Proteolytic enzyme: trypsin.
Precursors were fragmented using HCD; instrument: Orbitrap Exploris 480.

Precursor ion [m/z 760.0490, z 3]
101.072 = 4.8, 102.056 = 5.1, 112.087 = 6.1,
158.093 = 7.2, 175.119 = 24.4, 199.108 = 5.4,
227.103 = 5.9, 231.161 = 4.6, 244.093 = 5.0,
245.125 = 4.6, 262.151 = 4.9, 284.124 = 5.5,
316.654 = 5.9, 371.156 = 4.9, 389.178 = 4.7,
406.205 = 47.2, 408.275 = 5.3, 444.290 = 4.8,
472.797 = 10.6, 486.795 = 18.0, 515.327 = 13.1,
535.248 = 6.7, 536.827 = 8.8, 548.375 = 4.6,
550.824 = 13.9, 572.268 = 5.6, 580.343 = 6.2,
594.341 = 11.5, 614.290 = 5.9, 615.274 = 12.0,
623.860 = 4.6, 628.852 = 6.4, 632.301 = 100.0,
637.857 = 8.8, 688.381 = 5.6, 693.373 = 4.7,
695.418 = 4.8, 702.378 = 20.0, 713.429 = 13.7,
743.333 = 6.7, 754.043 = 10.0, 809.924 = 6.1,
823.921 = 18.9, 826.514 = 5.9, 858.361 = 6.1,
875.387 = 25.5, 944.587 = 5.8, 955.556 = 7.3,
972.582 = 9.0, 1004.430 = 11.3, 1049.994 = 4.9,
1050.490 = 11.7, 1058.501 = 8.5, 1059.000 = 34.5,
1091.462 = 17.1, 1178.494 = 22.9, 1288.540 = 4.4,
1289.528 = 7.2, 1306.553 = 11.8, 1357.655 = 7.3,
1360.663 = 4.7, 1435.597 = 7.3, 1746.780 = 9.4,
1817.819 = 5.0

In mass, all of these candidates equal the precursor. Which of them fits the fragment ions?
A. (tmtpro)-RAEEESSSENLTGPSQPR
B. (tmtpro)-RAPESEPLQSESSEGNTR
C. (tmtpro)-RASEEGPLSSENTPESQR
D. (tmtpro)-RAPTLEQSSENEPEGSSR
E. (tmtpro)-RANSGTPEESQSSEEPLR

Option D.

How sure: almost certain, 99%
Peaks accounted for: 632.301 = y6 | 406.205 = y4 | 875.387 = y8 | 175.119 = y1 | 1178.494 = y11 | 702.378 = b10^2 | 823.921 = b12^2 | 486.795 = b6^2 | 1091.462 = y10 | 550.824 = b7^2 | 713.429 = b4-NH3 | 515.327 = b2-NH3 | 615.274 = y6-NH3 | 1306.553 = y12 | 594.341 = b8^2 | 1004.430 = y9 | 754.043 = p-H2O^3 | 1746.780 = y16 | 972.582 = b6 | 637.857 = b9^2 | 1435.597 = y13 | 955.556 = b6-NH3 | 158.093 = y1-NH3 | 1289.528 = y12-NH3 | 743.333 = y7-H2O | 535.248 = y5 | 628.852 = b9-H2O^2 | 112.087 = R-NH3 immonium | 858.361 = y8-NH3 | 316.654 = y6^2 | 614.290 = y6-H2O | 826.514 = b5-NH3 | 227.103 = int. EP | 944.587 = a6 | 284.124 = int. PEG | 199.108 = int. PT | 102.056 = E immonium | 1817.819 = y17 | 244.093 = int. EN | 371.156 = int. PEGS | 262.151 = y2 | 101.072 = Q immonium | 693.373 = b10-H2O^2 | 389.178 = y4-NH3 | 231.161 = b1^2 | 245.125 = y2-NH3 | 1288.540 = y12-H2O